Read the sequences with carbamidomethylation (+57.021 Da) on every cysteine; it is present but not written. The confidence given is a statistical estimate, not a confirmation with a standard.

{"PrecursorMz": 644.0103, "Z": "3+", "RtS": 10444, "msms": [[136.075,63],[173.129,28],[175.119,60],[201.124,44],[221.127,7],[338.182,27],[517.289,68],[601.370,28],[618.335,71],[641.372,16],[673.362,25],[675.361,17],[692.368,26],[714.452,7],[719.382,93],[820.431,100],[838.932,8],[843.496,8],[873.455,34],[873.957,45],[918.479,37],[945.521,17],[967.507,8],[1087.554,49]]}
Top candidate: LSHPGTVLGTFTTTGWVR - 99%
PTMs: none
Theoretical neutral mass: 1929.0108 Da
Mass error: -0.9 ppm
Share of listed intensity explained: 61%
Bonds covered: 9 of 17
Protein: tRNA 5-methylaminomethyl-2-thiouridine biosynthesis bifunctional protein MnmC (mnmC, Q88M24)
Residues: 191-208
Species: Pseudomonas putida
Order not shown by the fragments: L1-S2, P4-V7, L8-T10, G15-V17
Interpreted peaks: 173.129 a2; 175.119 y1; 201.124 b2; 338.182 b3; 517.289 y4; 618.335 y5; 692.368 b7; 719.382 y6; 820.431 y7; 945.521 b10-H2O; 967.507 y8

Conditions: The biological material was derived from Pseudomonas putida KT2440. Experimental condition: strain: PaW85 (KT2440 isogenic); material: whole cells; genotype: truA deletion; medium: M9 glucose + casamino acids; time: mid-log phase. Peptides were produced with trypsin as the protease. The measurements were made on LTQ Orbitrap XL.